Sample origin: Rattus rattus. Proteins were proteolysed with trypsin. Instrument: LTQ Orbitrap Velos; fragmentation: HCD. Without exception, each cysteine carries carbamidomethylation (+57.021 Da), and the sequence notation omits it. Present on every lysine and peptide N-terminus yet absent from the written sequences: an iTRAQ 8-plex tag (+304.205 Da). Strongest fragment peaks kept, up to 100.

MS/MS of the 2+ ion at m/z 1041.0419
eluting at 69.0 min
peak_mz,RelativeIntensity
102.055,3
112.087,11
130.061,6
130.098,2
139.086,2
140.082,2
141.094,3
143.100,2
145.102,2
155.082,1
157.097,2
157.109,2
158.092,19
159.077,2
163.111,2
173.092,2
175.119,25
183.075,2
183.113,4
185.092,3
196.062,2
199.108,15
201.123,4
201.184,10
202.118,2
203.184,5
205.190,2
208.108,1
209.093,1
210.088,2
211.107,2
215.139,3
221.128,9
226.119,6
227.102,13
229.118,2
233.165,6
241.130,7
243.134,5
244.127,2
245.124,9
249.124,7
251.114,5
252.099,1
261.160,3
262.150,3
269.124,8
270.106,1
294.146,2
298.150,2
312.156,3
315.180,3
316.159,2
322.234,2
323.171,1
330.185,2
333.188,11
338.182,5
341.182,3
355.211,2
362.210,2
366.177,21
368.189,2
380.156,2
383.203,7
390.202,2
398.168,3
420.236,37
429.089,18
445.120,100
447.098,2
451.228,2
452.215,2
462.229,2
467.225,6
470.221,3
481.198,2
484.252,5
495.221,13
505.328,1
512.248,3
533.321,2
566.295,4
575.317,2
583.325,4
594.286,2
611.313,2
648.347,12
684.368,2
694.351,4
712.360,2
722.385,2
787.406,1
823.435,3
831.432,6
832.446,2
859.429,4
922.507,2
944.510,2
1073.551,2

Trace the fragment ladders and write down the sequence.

Precursor m/z = 1041.0419, charge = 2+, neutral mass = 2080.069 Da.

y-ion series, C-terminus onward, starting at 19.018 (water plus a proton):
y1 175.119: +156.101 = R
y2 262.150: +87.031 = S
y3 333.188: +71.038 = A
y4 462.229: +129.041 = E
y5 575.317: +113.088 = L/I
y6 722.385: +147.068 = F
y7 823.435: +101.050 = T
y8 922.507: +99.072 = V
From: last y ion; to: whole peptide (MH+); difference: 1158.57 = a gap that this step does not resolve

b series, N-terminal residue first, counted from a proton (1.007):
b1 420.236: +419.229 = D with the terminal +304.21
b2 533.321: +113.085 = L/I
b3 648.347: +115.026 = D

Across the two ladders, b 648.347 to the complement of y 922.507: 511.23 = a gap that this step does not resolve

Sequence with mass gaps: DLD(511.23 Da)VTFLEASR. I and L are not distinguished.

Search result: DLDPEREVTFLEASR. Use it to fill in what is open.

511.23: PERE, 511.239 by calculation
Peptide mass: 2080.074 Da (calculated).

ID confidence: high, 99%
Marked peaks: 102.055 immonium E, 112.087 immonium R-NH3, 157.109 y1-H2O, 158.092 y1-NH3, 175.119 y1, 245.124 y2-NH3, 262.150 y2, 315.180 y3-H2O, 316.159 y3-NH3, 333.188 y3, 362.210 int TFL, 383.203 int PER, 390.202 int FLE, 420.236 b1, 462.229 y4, 505.328 a2, 512.248 int PERE, 533.321 b2, 575.317 y5, 611.313 int PEREV, 648.347 b3, 712.360 int PEREVT, 722.385 y6, 823.435 y7, 831.432 y14^2, 922.507 y8